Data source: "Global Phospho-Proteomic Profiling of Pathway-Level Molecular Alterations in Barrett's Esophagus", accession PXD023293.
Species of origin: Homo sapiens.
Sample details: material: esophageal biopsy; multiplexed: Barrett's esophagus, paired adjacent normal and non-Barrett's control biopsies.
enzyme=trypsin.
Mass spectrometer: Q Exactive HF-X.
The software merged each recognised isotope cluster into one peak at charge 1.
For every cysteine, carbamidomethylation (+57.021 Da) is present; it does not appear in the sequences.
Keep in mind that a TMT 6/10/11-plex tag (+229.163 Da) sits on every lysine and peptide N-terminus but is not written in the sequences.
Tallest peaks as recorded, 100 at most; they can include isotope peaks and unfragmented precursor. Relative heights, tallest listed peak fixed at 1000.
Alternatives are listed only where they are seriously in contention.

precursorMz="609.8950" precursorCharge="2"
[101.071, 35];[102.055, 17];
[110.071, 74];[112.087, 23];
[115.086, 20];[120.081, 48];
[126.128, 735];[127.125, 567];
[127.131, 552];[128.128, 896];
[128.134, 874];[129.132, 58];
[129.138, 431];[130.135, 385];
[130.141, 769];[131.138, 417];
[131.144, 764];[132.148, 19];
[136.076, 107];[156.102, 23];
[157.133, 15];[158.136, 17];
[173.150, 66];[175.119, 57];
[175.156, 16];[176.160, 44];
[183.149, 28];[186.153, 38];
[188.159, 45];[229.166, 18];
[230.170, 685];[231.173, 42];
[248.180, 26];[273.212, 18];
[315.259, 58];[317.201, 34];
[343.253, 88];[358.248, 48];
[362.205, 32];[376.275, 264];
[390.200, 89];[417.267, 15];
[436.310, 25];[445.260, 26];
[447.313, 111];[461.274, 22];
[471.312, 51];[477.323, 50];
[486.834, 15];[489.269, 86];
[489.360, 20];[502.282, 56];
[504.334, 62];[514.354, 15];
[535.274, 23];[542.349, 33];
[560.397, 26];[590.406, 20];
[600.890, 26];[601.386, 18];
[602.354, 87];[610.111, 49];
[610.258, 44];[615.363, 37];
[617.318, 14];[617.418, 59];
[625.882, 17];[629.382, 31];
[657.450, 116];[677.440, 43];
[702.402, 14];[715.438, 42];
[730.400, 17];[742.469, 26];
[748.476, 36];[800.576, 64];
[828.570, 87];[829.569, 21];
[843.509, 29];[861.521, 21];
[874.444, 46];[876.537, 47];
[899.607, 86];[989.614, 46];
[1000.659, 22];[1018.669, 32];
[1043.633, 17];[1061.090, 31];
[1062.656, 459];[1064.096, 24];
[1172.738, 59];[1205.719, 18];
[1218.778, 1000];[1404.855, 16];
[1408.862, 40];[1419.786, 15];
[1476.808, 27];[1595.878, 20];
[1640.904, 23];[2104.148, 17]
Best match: LQASLTK
How sure: 90%
Next best: none found
Modifications: only the fixed ones | Elemental formula: C49[13C]8H101N11[15N]2O15 | Intensity explained: 75% | Cleavages seen: 6 of 6 | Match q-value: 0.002 | Protein match: Homeobox protein cut-like 1 (CUX1, P39880) | Residues: 309-315 | Protein's organism: Homo sapiens | Observed mass: 1217.775 Da
Interpreted peaks:
imm Q	101.07
tag reporter	126.13
tag reporter	127.13
tag reporter	127.13
tag reporter	128.13
tag reporter	128.13
tag reporter	129.13
tag reporter	129.14
tag reporter	130.14
tag reporter	130.14
tag reporter	131.14
tag reporter	131.14
tag reporter isotope	132.15
tag ion	230.17
tag ion isotope	231.17
a1	315.26
b1	343.25
y1	376.28
b2	471.31
y2	477.32
a3	514.35
b3	542.35
y3	590.41
prec-18^2+	600.89
a4	601.39
b4	629.38
y4	677.44
b5	742.47
y5	748.48
b6	843.51
y6	876.54
prec	1218.78